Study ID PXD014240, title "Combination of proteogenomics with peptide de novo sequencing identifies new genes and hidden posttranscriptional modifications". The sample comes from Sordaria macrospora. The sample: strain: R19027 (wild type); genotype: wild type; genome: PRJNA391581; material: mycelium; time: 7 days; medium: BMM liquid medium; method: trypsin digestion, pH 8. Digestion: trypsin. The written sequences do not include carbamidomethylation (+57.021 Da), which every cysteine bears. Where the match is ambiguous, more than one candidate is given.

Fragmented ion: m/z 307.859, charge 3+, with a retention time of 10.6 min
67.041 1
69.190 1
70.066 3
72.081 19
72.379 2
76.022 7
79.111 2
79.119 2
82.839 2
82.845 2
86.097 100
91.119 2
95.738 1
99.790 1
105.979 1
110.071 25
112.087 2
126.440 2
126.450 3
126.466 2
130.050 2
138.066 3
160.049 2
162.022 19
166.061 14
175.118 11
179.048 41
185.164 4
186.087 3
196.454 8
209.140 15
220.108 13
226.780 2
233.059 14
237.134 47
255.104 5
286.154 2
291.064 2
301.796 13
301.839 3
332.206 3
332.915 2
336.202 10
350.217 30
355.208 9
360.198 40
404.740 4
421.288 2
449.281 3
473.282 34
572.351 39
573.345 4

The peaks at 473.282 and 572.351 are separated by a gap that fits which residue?
The difference is 99.069, which corresponds to valine (V), residue mass 99.068.

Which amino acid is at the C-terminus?
That is arginine (R).

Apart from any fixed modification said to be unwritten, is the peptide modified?
None.

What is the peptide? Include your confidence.
LVHVIGQR - confident

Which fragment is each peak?
y(1) +R: 175.118
y(3) +GQ: 360.198
y(4) +I: 473.282
y(5) +V: 572.351
y(6) 2+ +H: 355.208
y(7) 2+ +V: 404.740
b(3) +LVH: 350.217
b(4) +V: 449.281
y(2)-NH3: 286.154
b(3)-H2O: 332.206
a(2): 185.164
a(4): 421.288
internal-GQ: 186.087
internal-VH-CO: 209.140
internal-VH: 237.134
internal-VHV: 336.202
imm(V): 72.081
imm(L/I): 86.097
imm(H): 110.071
imm(R-NH3): 112.087

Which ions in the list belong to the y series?
y1, y3, y4, y5, y6 and y7.

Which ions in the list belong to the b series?
b3 and b4.

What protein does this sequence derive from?
USP domain-containing protein (SMACR_06496, A0A8S8ZJD6), residues 2509 to 2516.